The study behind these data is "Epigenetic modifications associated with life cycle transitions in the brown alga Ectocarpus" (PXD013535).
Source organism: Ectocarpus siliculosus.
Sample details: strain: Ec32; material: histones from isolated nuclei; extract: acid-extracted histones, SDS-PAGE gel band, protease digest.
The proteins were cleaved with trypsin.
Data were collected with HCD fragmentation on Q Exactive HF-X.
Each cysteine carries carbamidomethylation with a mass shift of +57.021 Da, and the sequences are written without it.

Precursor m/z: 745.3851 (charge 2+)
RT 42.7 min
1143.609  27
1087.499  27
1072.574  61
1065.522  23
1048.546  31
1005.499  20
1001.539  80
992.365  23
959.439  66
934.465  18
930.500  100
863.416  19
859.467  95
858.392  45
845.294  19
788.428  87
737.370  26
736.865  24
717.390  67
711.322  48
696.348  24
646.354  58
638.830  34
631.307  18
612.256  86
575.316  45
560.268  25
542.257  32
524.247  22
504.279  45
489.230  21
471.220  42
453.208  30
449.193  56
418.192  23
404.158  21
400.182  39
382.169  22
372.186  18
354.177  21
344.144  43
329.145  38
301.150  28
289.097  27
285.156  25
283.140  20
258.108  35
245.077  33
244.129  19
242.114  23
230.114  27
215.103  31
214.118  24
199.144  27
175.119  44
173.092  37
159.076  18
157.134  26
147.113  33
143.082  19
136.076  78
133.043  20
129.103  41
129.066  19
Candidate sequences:
#1 STSAAAAAAAAAAGGSGVK (99%)
Chemical formula: C60H104N20O24
Theoretical neutral mass: 1488.7532 Da
Precursor mass error: +1.6 ppm
Explained intensity: 53%
Bond coverage: 11 of 18
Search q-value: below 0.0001
Residues the ladder does not order: S1-A4, G14-V18
Assignments:
930.50: y(12)
859.47: y(11)
788.43: y(10)
1001.54: y(13)
717.39: y(9)
1072.57: y(14)
646.35: y(8)
504.28: y(6)
575.32: y(7)
471.22: b(6)-18
129.10: y(1)-18
400.18: b(5)-18
329.15: b(4)-18
258.11: b(3)-18
147.11: y(1)
542.26: b(7)-18
301.15: int(SAAA)
230.11: int(SAA)
1143.61: y(15)
737.37: prec-17(2+) 13C
285.16: int(AAAA)
560.27: b(7)
214.12: int(AAA)
736.87: prec-17(2+)
418.19: b(5)
489.23: b(6)
143.08: int(AA)
244.13: int(SGV)
129.07: int(AG)
631.31: b(8)
159.08: int(SA)